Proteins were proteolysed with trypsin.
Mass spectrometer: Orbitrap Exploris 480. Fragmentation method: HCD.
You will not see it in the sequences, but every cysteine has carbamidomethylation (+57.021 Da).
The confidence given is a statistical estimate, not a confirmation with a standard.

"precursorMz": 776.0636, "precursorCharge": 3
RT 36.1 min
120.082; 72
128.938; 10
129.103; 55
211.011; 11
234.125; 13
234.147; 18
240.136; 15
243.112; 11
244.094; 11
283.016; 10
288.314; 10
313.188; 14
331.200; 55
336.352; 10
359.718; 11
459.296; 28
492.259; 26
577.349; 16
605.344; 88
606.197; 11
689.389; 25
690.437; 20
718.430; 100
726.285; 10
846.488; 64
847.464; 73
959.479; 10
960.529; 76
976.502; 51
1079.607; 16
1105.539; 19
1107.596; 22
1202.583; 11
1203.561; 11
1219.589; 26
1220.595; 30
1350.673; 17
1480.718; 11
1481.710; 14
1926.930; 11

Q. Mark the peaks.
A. 234.147 is y2 | 331.200 is y3 | 459.296 is y4 | 689.389 is y6 | 847.464 is y8 | 976.502 is y9 | 1105.539 is y10 | 1219.589 is y11 | 1480.718 is y13 | 492.259 is b4 | 605.344 is b5 | 718.430 is b6 | 359.718 is b6(2+) | 846.488 is b7 | 960.529 is b8 | 1107.596 is b9 | 1350.673 is b11 | 129.103 is y1-H2O | 313.188 is y3-H2O | 959.479 is y9-NH3 | 577.349 is a5 | 690.437 is a6 | 1079.607 is a9 | 243.112 is int(QN) | 244.094 is int(NE) | 120.082 is Imm-F | 1220.595 is y11 iso1 | 1481.710 is y13 iso1

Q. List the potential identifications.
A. TRAYLLQNFNEEGTTEKPSK, probability 99%

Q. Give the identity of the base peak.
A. The ion observed at m/z 718.430 is b6. It represents the first 6 residues (TRAYLL), charge 1+.